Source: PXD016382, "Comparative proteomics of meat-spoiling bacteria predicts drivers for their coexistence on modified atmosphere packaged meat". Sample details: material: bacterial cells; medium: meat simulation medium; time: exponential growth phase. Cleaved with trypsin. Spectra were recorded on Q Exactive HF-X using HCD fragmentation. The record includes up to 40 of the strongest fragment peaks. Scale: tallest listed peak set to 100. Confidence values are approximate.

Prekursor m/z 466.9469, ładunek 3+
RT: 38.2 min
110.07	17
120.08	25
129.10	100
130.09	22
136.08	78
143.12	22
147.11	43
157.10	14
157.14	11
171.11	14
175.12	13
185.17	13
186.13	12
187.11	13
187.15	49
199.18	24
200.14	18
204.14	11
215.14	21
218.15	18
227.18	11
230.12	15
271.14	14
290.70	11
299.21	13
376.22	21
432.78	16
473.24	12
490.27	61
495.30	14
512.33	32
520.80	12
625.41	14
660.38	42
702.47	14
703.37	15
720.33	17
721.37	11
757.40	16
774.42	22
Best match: IKGVNINGLNGTAK
Confidence: secure, 99%
Mods: none
Theoretical neutral mass: 1397.7991 Da
Error: +14.1 ppm
Share of listed intensity explained: 52%
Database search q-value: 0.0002
Species: Carnobacterium maltaromaticum
Observed mass: 1397.819 Da
Fragment assignments: 129.10 is y1-H2O+, 490.27 is y5+, 147.11 is y1+, 660.38 is y7+, 512.33 is b5+, 130.09 is y1-NH3+, 774.42 is y8+, 376.22 is y4+, 218.15 is y2+, 200.14 is y2-H2O+, 757.40 is y8-NH3+, 230.12 is GTA internal, 625.41 is b6+, 495.30 is b5-NH3+, 271.14 is GVN internal, 299.21 is b3+, 473.24 is y5-NH3+